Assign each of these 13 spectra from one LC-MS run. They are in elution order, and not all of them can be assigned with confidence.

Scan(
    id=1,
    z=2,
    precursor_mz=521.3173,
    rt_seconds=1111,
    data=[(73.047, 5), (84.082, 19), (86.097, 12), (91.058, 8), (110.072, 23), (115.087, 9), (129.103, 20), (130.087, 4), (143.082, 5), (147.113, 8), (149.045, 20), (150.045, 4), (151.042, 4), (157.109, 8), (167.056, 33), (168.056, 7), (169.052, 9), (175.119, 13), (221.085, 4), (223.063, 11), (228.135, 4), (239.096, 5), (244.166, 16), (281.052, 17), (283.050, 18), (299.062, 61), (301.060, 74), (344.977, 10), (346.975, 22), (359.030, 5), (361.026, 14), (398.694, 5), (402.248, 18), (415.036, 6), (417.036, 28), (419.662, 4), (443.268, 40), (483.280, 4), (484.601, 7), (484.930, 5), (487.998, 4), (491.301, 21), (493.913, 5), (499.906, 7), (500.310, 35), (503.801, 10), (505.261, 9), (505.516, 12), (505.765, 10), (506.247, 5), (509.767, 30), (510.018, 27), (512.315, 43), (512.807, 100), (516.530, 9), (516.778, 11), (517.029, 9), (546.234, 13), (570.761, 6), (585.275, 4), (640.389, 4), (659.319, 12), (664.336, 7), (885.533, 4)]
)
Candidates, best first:
1. RVLRDVQR 75%
2. other 25%
Peaks accounted for: y1 = 175.12, y3 = 402.25, y7 = 885.53, y7++ = 443.27, b5 = 640.39, y1-H2O = 157.11, precursor-H2O++ = 512.32, precursor-NH3++ = 512.81, Imm-L/I = 86.10

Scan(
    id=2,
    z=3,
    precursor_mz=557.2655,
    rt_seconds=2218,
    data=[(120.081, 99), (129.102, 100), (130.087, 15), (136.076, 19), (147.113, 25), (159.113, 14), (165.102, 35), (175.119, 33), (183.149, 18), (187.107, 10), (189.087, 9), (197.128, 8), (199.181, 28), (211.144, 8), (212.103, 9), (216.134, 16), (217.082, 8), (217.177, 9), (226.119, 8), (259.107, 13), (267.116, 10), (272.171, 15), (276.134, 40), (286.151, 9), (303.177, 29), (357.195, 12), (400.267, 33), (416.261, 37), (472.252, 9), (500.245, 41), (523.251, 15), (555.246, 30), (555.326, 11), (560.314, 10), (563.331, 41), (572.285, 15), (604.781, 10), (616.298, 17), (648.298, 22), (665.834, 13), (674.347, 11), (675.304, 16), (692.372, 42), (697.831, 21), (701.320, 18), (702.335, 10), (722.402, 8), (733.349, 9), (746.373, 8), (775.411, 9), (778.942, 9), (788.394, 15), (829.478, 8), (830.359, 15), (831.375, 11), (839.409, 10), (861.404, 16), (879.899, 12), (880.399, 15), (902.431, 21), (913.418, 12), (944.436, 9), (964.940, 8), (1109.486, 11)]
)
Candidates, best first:
1. FQVSVTM(+15.99)DDAQKER 99%
Peaks accounted for: y1 = 175.12, y4 = 560.31, y6 = 746.37, y7 = 861.40, y9 = 1109.49, y9++ = 555.25, y10++ = 604.78, y11++ = 648.30, y12++ = 697.83, b2 = 276.13, y2-H2O = 286.15, y8-CH4SO = 944.44, y9-CH4SO++ = 523.25, y11-CH4SO++ = 616.30, y12-CH4SO++ = 665.83, b2-NH3 = 259.11, b3-H2O = 357.20, b12-NH3++ = 675.30, Imm-F = 120.08

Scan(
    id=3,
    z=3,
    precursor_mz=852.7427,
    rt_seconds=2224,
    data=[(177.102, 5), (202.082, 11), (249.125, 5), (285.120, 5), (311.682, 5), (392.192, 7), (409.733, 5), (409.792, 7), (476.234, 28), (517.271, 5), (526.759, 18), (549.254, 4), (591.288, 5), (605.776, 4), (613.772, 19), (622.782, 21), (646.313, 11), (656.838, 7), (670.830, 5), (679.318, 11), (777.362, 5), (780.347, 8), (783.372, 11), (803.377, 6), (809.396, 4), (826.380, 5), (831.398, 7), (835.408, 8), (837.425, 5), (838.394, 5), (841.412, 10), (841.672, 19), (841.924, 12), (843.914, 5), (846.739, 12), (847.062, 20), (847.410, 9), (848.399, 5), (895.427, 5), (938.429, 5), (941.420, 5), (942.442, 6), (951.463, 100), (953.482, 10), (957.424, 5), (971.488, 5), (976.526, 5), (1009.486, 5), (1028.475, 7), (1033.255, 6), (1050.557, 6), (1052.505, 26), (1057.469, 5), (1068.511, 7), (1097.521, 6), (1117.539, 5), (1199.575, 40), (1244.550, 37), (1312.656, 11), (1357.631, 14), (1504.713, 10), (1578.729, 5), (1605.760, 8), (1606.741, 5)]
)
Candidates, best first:
1. NSSPRSPTNSSEIFTPAHEENVR 90%
Peaks accounted for: y4 = 517.27, y5 = 646.31, y6 = 783.37, y6++ = 392.19, y8 = 951.46, y8++ = 476.23, y9 = 1052.51, y9++ = 526.76, y10 = 1199.58, y11 = 1312.66, y11++ = 656.84, b2 = 202.08, b10 = 1028.48, b12 = 1244.55, b12++ = 622.78, b13 = 1357.63, b13++ = 679.32, b14 = 1504.71, b15 = 1605.76, b15++ = 803.38, y10-H2O++ = 591.29, b8-H2O = 809.40, b11-H2O++ = 549.25, b12-H2O++ = 613.77, precursor-H2O+++ = 846.74, precursor-NH3+++ = 847.06, internal FT = 249.13

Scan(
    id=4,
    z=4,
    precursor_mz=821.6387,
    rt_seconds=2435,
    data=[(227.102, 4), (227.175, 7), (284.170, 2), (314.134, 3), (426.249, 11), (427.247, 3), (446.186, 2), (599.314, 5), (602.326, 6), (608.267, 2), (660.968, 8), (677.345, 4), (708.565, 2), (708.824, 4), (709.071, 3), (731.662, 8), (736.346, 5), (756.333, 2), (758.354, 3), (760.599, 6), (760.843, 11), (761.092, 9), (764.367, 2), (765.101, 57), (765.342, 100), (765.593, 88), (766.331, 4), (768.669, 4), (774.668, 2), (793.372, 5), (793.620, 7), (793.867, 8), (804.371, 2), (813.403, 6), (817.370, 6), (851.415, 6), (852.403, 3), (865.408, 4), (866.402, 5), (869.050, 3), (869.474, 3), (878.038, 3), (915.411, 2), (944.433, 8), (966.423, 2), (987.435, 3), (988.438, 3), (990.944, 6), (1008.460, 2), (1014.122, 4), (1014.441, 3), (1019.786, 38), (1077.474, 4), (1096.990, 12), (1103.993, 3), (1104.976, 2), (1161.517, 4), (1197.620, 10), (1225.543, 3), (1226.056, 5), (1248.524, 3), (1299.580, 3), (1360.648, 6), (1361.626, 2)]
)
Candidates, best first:
1. ILPESFFKEPDSGSHSRQSSTDSSGGHPGPR 90%
Peaks accounted for: y4 = 426.25, y7 = 677.35, y8 = 764.37, y9 = 851.42, y10 = 966.42, y20++ = 990.94, y20+++ = 660.97, y22++ = 1096.99, y22+++ = 731.66, y23++ = 1161.52, y23+++ = 774.67, y24++ = 1225.54, y24+++ = 817.37, y25+++ = 866.40, y26+++ = 915.41, y27+++ = 944.43, y28+++ = 987.44, y29+++ = 1019.79, y29++++ = 765.10, b2 = 227.18, internal PES = 314.13, internal PESFF = 608.27

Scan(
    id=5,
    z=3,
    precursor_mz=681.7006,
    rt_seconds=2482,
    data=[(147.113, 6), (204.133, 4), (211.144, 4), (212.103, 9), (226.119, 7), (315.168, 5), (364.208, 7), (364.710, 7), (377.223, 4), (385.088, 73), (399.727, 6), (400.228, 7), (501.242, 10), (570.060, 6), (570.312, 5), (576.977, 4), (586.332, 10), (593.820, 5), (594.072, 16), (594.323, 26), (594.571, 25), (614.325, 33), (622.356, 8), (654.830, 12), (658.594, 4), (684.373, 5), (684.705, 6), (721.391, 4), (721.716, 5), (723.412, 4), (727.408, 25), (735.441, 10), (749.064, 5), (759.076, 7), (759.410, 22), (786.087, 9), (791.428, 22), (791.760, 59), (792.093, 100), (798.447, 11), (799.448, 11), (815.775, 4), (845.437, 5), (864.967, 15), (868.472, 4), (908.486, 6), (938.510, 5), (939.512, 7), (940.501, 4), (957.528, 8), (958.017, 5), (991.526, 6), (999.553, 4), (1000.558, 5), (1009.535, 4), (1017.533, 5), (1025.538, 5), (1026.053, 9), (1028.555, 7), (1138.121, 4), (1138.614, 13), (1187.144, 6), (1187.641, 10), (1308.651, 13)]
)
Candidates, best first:
1. KDAPPLLPSDTGQGYRTVK 90%
Peaks accounted for: y1 = 147.11, y6 = 723.41, y8 = 908.49, y9 = 1009.54, y12 = 1308.65, y12++ = 654.83, y16++ = 864.97, y16+++ = 576.98, b3 = 315.17, b6 = 622.36, b7 = 735.44, y9-H2O = 991.53, y14-NH3++ = 759.41, b2-H2O = 226.12, b10-NH3 = 1017.53
Likely also present: RGAESILAASAPPQHQERPGAVAIGSVRGQTTGK (5+), giving y2 = 204.13, b5 = 501.24, b6 = 614.33, b7 = 727.41, b8 = 798.45

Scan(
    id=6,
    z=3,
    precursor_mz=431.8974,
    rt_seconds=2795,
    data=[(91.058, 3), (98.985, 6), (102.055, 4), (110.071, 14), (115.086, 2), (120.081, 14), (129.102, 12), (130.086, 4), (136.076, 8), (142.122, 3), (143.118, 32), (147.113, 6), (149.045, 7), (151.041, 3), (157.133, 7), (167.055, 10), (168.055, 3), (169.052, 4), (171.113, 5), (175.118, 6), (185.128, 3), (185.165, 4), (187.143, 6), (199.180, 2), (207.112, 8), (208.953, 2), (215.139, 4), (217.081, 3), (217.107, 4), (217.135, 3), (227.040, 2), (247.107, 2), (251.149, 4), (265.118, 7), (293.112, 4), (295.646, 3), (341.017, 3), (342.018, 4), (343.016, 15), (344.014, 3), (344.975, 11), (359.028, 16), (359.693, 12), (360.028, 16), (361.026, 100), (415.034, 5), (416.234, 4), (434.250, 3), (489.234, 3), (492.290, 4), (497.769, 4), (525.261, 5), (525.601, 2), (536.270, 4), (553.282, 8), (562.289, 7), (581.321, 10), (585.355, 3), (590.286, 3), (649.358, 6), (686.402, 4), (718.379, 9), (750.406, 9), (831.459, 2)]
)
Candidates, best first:
1. GLEYLHFMRK 99%
Peaks accounted for: y1 = 147.11, y3 = 434.25, y4 = 581.32, y5 = 718.38, y5++ = 359.69, y6 = 831.46, y6++ = 416.23, y7++ = 497.77, y8++ = 562.29, b2 = 171.11, y1-H2O = 129.10, y1-NH3 = 130.09, y8-H2O++ = 553.28, a2 = 143.12, Imm-E = 102.06, Imm-H = 110.07, Imm-F = 120.08, Imm-Y = 136.08

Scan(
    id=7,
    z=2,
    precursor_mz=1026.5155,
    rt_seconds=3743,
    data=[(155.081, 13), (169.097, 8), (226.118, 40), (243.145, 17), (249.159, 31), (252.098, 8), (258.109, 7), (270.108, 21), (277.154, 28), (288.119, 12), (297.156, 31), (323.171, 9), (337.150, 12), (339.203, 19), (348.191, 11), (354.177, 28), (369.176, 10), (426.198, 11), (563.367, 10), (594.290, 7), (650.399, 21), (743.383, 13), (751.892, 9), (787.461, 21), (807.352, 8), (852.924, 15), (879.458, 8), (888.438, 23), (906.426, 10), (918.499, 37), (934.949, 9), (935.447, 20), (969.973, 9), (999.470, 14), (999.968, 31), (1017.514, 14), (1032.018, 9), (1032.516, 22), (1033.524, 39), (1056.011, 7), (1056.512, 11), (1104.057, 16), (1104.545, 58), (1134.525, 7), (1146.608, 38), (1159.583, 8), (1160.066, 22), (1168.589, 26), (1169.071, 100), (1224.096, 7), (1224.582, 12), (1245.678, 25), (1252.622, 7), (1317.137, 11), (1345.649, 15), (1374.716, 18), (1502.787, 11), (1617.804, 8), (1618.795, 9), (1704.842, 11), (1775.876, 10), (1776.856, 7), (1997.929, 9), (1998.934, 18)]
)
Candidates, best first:
1. LYASDQEVLDMHSFLRK 99%
Peaks accounted for: y4 = 563.37, y5 = 650.40, y6 = 787.46, y7 = 918.50, y8 = 1033.52, y9 = 1146.61, y10 = 1245.68, y11 = 1374.72, y12 = 1502.79, y12++ = 751.89, y13 = 1617.80, y14 = 1704.84, y14++ = 852.92, y15 = 1775.88, y15++ = 888.44, y16++ = 969.97, b2 = 277.15, b3 = 348.19, b7 = 807.35, b8 = 906.43, b10 = 1134.53, y12-NH3++ = 743.38, a2 = 249.16, precursor-H2O++ = 1017.51, y13 isotope = 1618.80

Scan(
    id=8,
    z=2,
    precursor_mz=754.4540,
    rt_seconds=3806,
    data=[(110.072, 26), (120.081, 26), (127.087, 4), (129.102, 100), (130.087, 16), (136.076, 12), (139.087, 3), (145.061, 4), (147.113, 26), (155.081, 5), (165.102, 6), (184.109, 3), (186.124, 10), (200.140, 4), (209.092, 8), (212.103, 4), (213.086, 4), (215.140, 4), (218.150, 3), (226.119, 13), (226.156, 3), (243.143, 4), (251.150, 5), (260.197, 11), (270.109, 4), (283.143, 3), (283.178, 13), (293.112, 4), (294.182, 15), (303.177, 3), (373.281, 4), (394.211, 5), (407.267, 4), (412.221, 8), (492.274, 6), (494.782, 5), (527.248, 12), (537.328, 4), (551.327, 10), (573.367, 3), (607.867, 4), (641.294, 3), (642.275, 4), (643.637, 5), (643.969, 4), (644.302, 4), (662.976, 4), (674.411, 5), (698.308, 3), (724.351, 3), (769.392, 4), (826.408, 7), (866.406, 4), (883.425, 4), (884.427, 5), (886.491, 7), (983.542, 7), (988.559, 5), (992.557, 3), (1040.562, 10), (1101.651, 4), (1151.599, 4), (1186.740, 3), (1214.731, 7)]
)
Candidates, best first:
1. KNRIAIYELLFK 90%
Peaks accounted for: y1 = 147.11, y2 = 294.18, y3 = 407.27, b2 = 243.14, b8 = 988.56, b8++ = 494.78, b9 = 1101.65, b9++ = 551.33, b10 = 1214.73, b10++ = 607.87, y1-H2O = 129.10, y1-NH3 = 130.09, b2-NH3 = 226.12, a10 = 1186.74, Imm-F = 120.08, Imm-Y = 136.08

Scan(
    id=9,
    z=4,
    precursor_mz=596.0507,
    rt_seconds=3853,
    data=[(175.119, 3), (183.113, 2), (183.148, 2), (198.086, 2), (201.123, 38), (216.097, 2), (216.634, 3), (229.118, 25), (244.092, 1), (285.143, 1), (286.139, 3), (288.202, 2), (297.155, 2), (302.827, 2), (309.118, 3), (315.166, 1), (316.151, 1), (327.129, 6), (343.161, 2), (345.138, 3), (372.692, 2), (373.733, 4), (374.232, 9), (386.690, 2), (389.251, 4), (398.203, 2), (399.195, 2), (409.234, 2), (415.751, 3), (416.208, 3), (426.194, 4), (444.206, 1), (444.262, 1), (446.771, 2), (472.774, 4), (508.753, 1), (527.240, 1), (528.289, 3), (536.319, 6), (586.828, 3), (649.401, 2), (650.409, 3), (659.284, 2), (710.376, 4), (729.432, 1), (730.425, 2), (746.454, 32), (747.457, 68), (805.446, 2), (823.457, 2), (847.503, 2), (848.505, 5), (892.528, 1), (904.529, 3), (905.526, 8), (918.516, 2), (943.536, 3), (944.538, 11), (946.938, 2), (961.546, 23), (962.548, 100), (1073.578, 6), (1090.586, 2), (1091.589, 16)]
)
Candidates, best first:
1. YSRDHLMLYPYHLSDIMVK 60%
2. other 40%
Peaks accounted for: y7 = 805.45, b5 = 659.28, b6++ = 386.69, b8++ = 508.75
Likely also present: VEGGTPLFTLR (2+), giving y1 = 175.12, b2 = 229.12, b3 = 286.14, y2 = 288.20, b4 = 343.16, y3 = 389.25, b5 = 444.21, y4 = 536.32, y5 = 649.40, y6 = 746.45, y7 = 847.50, y8 = 904.53, y9 = 961.55, y10 = 1090.59

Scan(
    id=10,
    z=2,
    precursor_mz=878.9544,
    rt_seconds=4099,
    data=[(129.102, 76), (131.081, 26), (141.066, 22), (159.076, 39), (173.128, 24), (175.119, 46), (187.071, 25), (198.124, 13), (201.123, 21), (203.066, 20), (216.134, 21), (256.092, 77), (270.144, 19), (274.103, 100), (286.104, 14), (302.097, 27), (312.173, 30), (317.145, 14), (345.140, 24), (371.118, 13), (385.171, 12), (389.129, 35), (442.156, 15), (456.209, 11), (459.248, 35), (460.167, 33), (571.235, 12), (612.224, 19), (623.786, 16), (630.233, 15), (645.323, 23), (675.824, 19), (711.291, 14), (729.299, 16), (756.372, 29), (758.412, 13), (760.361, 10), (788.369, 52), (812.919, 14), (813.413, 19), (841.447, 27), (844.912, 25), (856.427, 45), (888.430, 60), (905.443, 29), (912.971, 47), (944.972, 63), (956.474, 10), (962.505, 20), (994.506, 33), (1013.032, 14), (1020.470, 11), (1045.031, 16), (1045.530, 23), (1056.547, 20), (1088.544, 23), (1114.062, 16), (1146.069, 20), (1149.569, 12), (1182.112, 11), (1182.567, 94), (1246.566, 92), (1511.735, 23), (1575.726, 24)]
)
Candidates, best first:
1. ADYHQVLGHTLDIFK 45%
2. other 55%
Peaks accounted for: b2 = 187.07, b12++ = 675.82, y1-H2O = 129.10, a2 = 159.08
Likely also present: ASDADSTVLSIGGSKPEDM(+15.99)LWFHR (3+), giving y1 = 175.12, b3 = 274.10, b4 = 345.14, y3 = 459.25, b5 = 460.17, y4 = 645.32, y5 = 758.41, y6 = 905.44, y7 = 1020.47, y9 = 1246.57

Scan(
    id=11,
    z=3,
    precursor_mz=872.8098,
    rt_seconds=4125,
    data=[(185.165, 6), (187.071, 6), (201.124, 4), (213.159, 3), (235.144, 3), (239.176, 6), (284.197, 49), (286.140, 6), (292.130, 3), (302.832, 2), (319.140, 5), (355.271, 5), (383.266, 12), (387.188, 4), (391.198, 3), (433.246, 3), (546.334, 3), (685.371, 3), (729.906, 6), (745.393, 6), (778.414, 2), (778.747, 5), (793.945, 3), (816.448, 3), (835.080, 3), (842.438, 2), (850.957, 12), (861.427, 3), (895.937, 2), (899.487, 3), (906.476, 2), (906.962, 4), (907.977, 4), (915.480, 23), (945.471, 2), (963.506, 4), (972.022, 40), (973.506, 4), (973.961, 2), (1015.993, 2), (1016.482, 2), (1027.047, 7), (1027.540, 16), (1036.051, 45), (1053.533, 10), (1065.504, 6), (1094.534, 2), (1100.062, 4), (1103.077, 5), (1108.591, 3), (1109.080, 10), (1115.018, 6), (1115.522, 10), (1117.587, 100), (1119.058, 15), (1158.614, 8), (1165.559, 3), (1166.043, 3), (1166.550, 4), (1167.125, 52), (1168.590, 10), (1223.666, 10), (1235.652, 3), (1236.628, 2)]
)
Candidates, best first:
1. GLIVYQLENQPSEFRRIESPLK 90%
Peaks accounted for: y12++ = 729.91, y13++ = 793.95, y14++ = 850.96, y15++ = 915.48, y16++ = 972.02, y17++ = 1036.05, y18++ = 1117.59, y19++ = 1167.13, y19+++ = 778.41, y20++ = 1223.67, b3 = 284.20, b4 = 383.27, b5 = 546.33, b10 = 1158.61, b21++ = 1235.65, y14-NH3++ = 842.44, y15-H2O++ = 906.48, y15-NH3++ = 906.96, y16-NH3++ = 963.51, y17-H2O++ = 1027.05, y17-NH3++ = 1027.54, y18-H2O++ = 1108.59, y18-NH3++ = 1109.08, b8-NH3 = 899.49, a4 = 355.27, internal IV-CO = 185.17, internal IV = 213.16, internal YQ = 292.13, internal VYQ = 391.20, y19+++ isotope = 778.75

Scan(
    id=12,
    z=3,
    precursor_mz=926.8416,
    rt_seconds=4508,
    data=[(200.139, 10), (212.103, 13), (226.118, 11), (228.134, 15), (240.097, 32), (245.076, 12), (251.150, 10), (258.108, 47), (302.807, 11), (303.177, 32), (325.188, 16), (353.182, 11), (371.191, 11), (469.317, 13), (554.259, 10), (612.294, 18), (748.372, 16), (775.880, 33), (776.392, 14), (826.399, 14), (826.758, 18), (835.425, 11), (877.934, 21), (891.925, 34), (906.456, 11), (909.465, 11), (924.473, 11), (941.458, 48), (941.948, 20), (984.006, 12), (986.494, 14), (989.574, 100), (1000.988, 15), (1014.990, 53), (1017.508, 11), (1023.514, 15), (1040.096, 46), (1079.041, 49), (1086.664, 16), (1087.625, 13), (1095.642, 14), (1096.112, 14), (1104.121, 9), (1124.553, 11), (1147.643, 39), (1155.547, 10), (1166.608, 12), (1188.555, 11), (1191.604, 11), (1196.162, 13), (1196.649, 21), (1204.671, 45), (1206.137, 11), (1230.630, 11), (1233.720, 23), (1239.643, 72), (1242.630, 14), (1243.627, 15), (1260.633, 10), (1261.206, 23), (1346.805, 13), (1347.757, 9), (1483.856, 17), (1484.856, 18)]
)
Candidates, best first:
1. EQINSQTPGNLLHLFFTNVRPPKK 90%
Peaks accounted for: y4 = 469.32, y10 = 1233.72, y11 = 1346.81, y12 = 1483.86, y17++ = 989.57, y18++ = 1040.10, y19++ = 1104.12, y20++ = 1147.64, y21++ = 1204.67, y22++ = 1261.21, b2 = 258.11, b3 = 371.19, y21-NH3++ = 1196.16, b2-H2O = 240.10, b3-H2O = 353.18, b5-H2O = 554.26, b22-H2O++ = 1243.63, y12 isotope = 1484.86

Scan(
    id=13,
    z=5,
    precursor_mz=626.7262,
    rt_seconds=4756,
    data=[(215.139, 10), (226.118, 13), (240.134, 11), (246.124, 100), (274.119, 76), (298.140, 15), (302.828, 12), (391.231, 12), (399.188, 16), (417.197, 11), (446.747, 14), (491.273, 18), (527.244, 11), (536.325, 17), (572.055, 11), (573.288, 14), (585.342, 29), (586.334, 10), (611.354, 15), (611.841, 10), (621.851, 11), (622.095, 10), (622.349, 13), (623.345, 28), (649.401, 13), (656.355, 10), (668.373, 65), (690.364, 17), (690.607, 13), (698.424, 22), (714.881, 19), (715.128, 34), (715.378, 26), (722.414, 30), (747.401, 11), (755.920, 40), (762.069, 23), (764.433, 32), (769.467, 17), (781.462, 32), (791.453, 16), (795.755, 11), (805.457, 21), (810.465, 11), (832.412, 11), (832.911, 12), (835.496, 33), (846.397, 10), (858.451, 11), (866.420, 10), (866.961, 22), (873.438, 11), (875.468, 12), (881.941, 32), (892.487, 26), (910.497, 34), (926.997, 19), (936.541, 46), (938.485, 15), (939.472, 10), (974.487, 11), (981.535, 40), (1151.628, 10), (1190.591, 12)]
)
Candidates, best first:
1. SWVDEKTPWTTRYGSIAGLAELGHDVIK 90%
Peaks accounted for: y5 = 611.35, y6 = 668.37, y7 = 781.46, y7++ = 391.23, y8 = 910.50, y9 = 981.54, y9++ = 491.27, y11 = 1151.63, y12++ = 611.84, y21+++ = 762.07, y22+++ = 795.76, b2 = 274.12, b7 = 846.40, y7-NH3 = 764.43, y8-H2O = 892.49, y8-H2O++ = 446.75, a2 = 246.12

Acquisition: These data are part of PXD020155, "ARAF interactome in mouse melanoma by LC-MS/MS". The sample under study is from Mus musculus. Sample conditions: strain: NRAS-mutated mouse melanoma cells; material: cultured melanoma cells; medium: HAM F-12 with 10% fetal bovine serum; extract: anti-ARAF immunoprecipitation, on-bead tryptic digest. The proteins had been digested by trypsin. Spectra were recorded on Q Exactive HF-X using HCD fragmentation.